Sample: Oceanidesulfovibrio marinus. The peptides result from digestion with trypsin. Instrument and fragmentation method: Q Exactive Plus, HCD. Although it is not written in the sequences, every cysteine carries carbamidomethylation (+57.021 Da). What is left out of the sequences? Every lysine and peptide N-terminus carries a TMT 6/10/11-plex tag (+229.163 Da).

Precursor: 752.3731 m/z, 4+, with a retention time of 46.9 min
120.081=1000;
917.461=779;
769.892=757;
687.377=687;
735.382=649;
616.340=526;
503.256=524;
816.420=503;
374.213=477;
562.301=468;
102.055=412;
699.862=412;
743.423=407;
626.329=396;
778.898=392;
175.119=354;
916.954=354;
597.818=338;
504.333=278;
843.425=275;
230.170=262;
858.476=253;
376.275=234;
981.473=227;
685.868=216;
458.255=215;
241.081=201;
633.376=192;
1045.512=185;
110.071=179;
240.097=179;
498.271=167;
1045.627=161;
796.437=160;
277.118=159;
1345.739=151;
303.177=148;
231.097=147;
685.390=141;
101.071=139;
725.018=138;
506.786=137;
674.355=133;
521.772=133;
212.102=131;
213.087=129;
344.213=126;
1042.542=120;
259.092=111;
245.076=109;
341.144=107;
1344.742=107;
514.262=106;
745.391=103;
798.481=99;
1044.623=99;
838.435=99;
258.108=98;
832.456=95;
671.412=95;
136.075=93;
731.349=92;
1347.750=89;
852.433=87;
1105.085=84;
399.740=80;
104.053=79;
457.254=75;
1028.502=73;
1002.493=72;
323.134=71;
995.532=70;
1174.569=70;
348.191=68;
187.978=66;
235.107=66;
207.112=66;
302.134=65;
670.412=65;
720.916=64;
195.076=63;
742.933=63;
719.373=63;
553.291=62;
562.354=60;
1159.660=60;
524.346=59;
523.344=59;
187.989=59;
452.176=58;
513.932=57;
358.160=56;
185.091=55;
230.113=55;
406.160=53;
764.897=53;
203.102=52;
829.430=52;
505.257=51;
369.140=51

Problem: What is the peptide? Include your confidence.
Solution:
1) TVEDALHQAGFASFEEQTEALEAQR, 99%

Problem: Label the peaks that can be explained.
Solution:
101.071,imm. Q
102.055,imm. E
110.071,imm. H
120.081,imm. F
175.119,y1
203.102,internal-TE-CO
207.112,internal-SF-CO
212.102,internal-QT-H2O
213.087,internal-TE-H2O
230.113,internal-QT
230.170,whole tag
231.097,internal-TE
235.107,internal-SF
240.097,internal-EQ-H2O
241.081,internal-EE-H2O
245.076,internal-ED
258.108,internal-EQ
259.092,internal-EE
277.118,internal-FE
302.134,internal-TEA
303.177,y2
374.213,y3
406.160,internal-FEE
498.271,b7++
503.256,y4
514.262,y9-H2O++
553.291,b8-H2O++
562.301,b8++
597.818,b9++
616.340,y5
626.329,b10++
674.355,b4
687.377,y6
699.862,b11++
735.382,b12++
745.391,b5
769.892,b13-H2O++
778.898,b13++
816.420,y7
843.425,b14-H2O++
852.433,b14++
858.476,b6
916.954,b15++
917.461,y8
981.473,b16++
995.532,b7
1028.502,y9-NH3
1174.569,y10

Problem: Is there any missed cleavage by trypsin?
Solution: Missed cleavages: none.